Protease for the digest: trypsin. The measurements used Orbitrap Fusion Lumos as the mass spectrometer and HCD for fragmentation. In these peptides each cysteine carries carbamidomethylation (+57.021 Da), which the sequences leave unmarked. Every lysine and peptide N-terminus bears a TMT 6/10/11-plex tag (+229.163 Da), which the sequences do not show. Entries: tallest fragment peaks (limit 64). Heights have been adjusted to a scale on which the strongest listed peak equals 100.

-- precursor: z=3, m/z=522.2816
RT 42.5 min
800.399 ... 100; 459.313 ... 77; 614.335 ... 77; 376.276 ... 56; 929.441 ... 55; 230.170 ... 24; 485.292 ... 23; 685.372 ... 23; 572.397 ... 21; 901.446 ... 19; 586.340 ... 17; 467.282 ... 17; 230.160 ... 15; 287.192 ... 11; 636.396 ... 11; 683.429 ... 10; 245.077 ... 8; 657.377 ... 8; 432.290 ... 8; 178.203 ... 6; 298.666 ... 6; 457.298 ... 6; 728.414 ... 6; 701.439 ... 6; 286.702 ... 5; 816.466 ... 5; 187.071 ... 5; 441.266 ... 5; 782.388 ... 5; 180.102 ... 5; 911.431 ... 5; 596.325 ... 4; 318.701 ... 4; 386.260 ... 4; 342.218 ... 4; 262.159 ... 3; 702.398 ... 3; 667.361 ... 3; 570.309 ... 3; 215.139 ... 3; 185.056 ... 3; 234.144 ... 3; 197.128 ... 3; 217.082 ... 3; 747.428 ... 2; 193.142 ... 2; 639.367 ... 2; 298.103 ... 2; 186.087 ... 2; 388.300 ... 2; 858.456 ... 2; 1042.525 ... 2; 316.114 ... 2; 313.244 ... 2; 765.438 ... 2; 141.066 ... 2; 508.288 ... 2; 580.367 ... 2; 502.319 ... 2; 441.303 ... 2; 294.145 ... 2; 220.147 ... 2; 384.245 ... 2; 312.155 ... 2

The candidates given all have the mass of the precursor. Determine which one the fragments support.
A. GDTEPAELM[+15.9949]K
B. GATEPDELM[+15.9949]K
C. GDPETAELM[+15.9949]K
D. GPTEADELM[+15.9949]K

The answer is D, GPTEADELM[+15.9949]K.

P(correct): 0.99
Assignments: 187.071 int. AD, 217.082 int. DE-CO, 230.160 y2-CH4SO(2+), 230.170 cleaved tag, 245.077 int. DE, 262.159 y2(2+), 286.702 y3-CH4SO(2+), 287.192 b1, 298.103 int. EAD-H2O, 316.114 int. EAD, 318.701 y3(2+), 376.276 y1, 384.245 b2, 457.298 a3, 459.313 y2-CH4SO, 467.282 b3-H2O, 485.292 b3, 572.397 y3-CH4SO, 586.340 a4, 596.325 b4-H2O, 614.335 b4, 636.396 y3, 657.377 a5, 667.361 b5-H2O, 685.372 b5, 701.439 y4-CH4SO, 747.428 y4-H2O, 765.438 y4, 782.388 b6-H2O, 800.399 b6, 816.466 y5-CH4SO, 901.446 a7, 911.431 b7-H2O, 929.441 b7, 1042.525 b8